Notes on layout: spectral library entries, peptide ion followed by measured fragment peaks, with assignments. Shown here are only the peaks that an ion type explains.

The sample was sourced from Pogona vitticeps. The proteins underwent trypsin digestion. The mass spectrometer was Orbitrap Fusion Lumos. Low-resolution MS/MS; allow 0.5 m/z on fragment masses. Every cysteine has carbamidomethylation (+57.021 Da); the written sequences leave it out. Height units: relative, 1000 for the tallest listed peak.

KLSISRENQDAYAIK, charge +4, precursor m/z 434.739
586.51 Th, 1000 b10^2
494.36 Th, 967 y4
464.90 Th, 874 b8^2
331.27 Th, 679 y3
528.98 Th, 468 b9^2
565.34 Th, 468 y5
260.23 Th, 382 y2
680.45 Th, 298 y6
442.43 Th, 231 b4
242.24 Th, 201 b2
704.38 Th, 200 y12^2
329.25 Th, 134 b3
247.69 Th, 128 y4^2
928.51 Th, 115 b8
343.38 Th, 114 b6^2
604.49 Th, 100 y10^2
225.14 Th, 63 b2-NH3
Posterior probability: 99%

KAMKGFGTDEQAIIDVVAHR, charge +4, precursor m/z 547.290
633.05 Th, 1000 b12^2
696.43 Th, 979 y6
809.49 Th, 750 y7
482.40 Th, 543 y4
689.60 Th, 496 b13^2
581.50 Th, 429 y5
803.57 Th, 417 b15^2 or b8-H2O
383.34 Th, 357 y3
533.28 Th, 316 b10^2
597.31 Th, 225 b11^2
683.65 Th, 163 y12^2
922.53 Th, 149 y8
459.43 Th, 136 b4
746.15 Th, 123 b14^2
462.01 Th, 105 y8^2
312.37 Th, 94 y2
853.17 Th, 93 b16^2
175.22 Th, 85 y1
762.54 Th, 85 y14^2
Posterior probability: 99%

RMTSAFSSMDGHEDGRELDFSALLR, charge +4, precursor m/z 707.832
858.02 Th, 1000 y15^2
1024.81 Th, 651 y18^2
981.28 Th, 636 y17^2
915.54 Th, 630 y16^2
1068.26 Th, 524 y19^2
868.58 Th, 506 b8
1114.54 Th, 486 b10
1171.51 Th, 413 b11
829.50 Th, 366 y14^2
781.59 Th, 346 b7
712.73 Th, 260 y19^3
850.53 Th, 249 b8-H2O
821.65 Th, 195 y7
848.20 Th, 154 y23^3 or b23^3
999.52 Th, 143 b9
1015.78 Th, 140 y18-H2O^2
1059.25 Th, 133 y19-H2O^2
971.56 Th, 132 a9
719.57 Th, 125 b13^2
1141.81 Th, 119 y20^2
1214.76 Th, 109 b22^2
934.66 Th, 96 y8
1063.65 Th, 83 y9
559.51 Th, 49 y5
Posterior probability: 98%

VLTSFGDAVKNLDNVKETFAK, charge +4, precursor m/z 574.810
875.30 Th, 1000 y16^2
948.85 Th, 841 y17^2
992.32 Th, 511 y18^2
704.00 Th, 320 y12^2
723.58 Th, 273 y6
753.69 Th, 249 y13^2
846.75 Th, 233 y15^2
583.97 Th, 228 y16^3
1278.65 Th, 220 y11
1051.58 Th, 165 y9
936.59 Th, 164 y8
595.54 Th, 135 y5
1406.76 Th, 125 y12
788.96 Th, 111 y14^2
1042.77 Th, 110 y19^2
1164.65 Th, 89 y10
822.64 Th, 88 y7
Posterior probability: 99%